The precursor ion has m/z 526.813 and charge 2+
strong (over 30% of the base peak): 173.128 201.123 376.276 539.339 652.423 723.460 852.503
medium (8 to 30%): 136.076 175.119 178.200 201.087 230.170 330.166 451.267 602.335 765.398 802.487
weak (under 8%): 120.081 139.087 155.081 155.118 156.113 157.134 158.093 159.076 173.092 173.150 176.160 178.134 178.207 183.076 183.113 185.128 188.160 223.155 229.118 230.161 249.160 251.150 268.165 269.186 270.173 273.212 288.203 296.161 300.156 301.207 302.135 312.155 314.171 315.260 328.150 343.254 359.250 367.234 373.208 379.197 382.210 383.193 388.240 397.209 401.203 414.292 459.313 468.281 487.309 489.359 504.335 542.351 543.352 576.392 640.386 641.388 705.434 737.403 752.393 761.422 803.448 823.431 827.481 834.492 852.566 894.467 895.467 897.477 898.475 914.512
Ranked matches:
#1 TVEALYK[+229.1629] (0.98)
Modifications: a TMT 6/10/11-plex tag on K7 | Calculated mass: 1051.6117 Da | Explained intensity: 73% | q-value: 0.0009 | Species: Mus musculus | Observed mass: 1051.611 Da
Marked peaks: 376.28 = y1, 539.34 = y2, 652.42 = y3, 723.46 = y4, 852.50 = y5, 201.12 = b2, 330.17 = b3, 401.20 = b4, 359.25 = y1-NH3, 834.49 = y5-H2O, 183.11 = b2-H2O, 312.16 = b3-H2O, 383.19 = b4-H2O, 173.13 = a2, 373.21 = a4, 157.13 = internal AL-CO, 173.09 = internal EA-CO, 183.08 = internal EA-H2O, 185.13 = internal AL, 201.09 = internal EA, 229.12 = internal VE, 296.16 = internal EAL-H2O, 300.16 = internal VEA, 314.17 = internal EAL, 136.08 = immonium Y, 230.17 = cleaved tag

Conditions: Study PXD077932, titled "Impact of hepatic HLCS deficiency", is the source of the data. The sample analysed here came from Mus musculus. The enzyme used for digestion was trypsin. Fragmentation by HCD; spectra measured on Orbitrap Fusion Lumos.